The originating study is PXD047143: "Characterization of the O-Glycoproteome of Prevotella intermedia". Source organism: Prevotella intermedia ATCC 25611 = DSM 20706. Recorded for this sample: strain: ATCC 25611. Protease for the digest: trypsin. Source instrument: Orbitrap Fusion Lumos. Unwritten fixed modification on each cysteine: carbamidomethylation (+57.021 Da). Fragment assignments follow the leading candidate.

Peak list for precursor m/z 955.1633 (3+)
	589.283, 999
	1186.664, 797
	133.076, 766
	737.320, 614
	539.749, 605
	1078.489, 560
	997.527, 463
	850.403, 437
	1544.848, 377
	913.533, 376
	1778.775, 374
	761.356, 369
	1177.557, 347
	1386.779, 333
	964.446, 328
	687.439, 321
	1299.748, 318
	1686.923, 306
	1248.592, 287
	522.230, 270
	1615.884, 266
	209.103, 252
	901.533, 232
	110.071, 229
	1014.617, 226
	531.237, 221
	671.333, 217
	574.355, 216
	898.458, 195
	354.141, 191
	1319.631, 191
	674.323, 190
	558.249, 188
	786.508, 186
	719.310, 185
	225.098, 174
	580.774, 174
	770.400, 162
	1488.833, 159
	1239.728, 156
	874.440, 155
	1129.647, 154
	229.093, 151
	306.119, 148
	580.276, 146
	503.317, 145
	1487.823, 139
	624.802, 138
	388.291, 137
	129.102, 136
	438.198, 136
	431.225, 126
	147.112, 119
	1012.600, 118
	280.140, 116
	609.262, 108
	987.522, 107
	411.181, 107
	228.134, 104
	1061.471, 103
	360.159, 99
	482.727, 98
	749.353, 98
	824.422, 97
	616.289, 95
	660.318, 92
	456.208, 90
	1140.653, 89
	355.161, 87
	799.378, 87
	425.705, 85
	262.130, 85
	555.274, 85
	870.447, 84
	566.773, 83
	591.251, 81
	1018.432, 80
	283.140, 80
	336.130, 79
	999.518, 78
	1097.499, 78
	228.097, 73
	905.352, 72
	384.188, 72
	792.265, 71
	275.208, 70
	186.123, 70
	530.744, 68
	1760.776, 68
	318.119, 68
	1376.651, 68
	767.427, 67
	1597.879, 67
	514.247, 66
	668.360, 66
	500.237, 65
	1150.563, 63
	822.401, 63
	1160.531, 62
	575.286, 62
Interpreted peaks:
* 147.112 = y1+
* 275.208 = y2+
* 388.291 = y3+
* 503.317 = y4+
* 574.355 = y5+
* 687.439 = y6+
* 786.508 = y7+
* 901.533 = y8+
* 1014.617 = y9+
* 1129.647 = y10+
* 1186.664 = y11+
* 1299.748 = y12+
* 1386.779 = y13+
* 1487.823 = y14+
* 1544.848 = y15+
* 1615.884 = y16+
* 1686.923 = y17+
* 225.098 = b2+
* 354.141 = b3+
* 522.230 = b5+
* 609.262 = b6+
* 737.320 = b7+
* 850.403 = b8+
* 425.705 = b8++
* 964.446 = b9+
* 482.727 = b9++
* 1078.489 = b10+
* 539.749 = b10++
* 1177.557 = b11+
* 589.283 = b11++
* 1248.592 = b12+
* 624.802 = b12++
* 1319.631 = b13+
* 660.318 = b13++
* 1376.651 = b14+
* 129.102 = y1-H2O+
* 1597.879 = y16-H2O+
* 336.130 = b3-H2O+
* 591.251 = b6-H2O+
* 719.310 = b7-H2O+
* 360.159 = b7-H2O++
* 1061.471 = b10-NH3+
* 530.744 = b10-H2O++
* 531.237 = b10-NH3++
* 1160.531 = b11-NH3+
* 580.276 = b11-H2O++
* 580.774 = b11-NH3++
* 616.289 = b12-NH3++
* 228.134 = internal IN
* 229.093 = internal NN
* 384.188 = internal PASQ
* 110.071 = Imm-H
* 1488.833 = y14+ M+1
ID: HSEPASQINNVAAGTSLGDLDVLADLKK (0.99)
Mods: none; Formula: C122H203N35O44; Precursor mass error: -1.5 ppm; Share of listed intensity explained: 64%; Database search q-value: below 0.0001; Precursor neutral mass: 2862.468 Da; Residues the ladder does not order: H1-S2, P4-A5
Further peaks fit a co-eluting peptide: HAAMFIVQVPGAETVIVK/2 at m/z 955.53, with b2+ 209.103, b3+ 280.140, b4+ 411.181, b5+ 558.249, b6+ 671.333, b7+ 770.400, b8+ 898.458, y9+ 913.533, b9+ 997.527, y10+ 1012.600, y11+ 1140.653, y12+ 1239.728